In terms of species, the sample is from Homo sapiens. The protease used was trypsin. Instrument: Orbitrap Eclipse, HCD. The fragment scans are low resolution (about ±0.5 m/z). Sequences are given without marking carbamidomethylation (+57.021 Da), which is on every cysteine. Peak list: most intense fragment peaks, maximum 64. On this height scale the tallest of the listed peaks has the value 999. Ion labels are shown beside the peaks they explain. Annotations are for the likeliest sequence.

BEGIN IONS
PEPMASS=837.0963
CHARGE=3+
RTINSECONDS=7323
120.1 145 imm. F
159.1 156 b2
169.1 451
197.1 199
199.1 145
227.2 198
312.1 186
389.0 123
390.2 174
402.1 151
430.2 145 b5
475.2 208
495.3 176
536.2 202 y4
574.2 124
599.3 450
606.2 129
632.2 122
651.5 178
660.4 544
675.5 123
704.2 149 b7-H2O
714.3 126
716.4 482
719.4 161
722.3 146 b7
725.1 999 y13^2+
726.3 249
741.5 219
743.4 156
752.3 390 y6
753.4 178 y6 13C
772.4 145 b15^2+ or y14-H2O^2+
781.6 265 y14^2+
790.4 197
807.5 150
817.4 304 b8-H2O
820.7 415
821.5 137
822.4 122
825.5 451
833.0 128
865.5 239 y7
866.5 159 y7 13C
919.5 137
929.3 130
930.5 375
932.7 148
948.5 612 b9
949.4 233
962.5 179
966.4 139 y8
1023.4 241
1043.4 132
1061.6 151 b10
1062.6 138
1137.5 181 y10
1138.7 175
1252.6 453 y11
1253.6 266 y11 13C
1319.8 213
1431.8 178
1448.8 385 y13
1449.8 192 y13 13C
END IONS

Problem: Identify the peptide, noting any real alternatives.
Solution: GTDGVEYLLIPVDNGTLTDFLEK
Reliability: almost certain, 99%

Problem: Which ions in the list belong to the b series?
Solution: b2, b5, b7, b9 and b10.

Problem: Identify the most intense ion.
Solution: What appears at m/z 725.1 is y13^2+, namely the last 13 residues (PVDNGTLTDFLEK), charge 2+.

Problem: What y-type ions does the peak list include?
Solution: y4, y6, y7, y8, y10, y11, y13 and y14.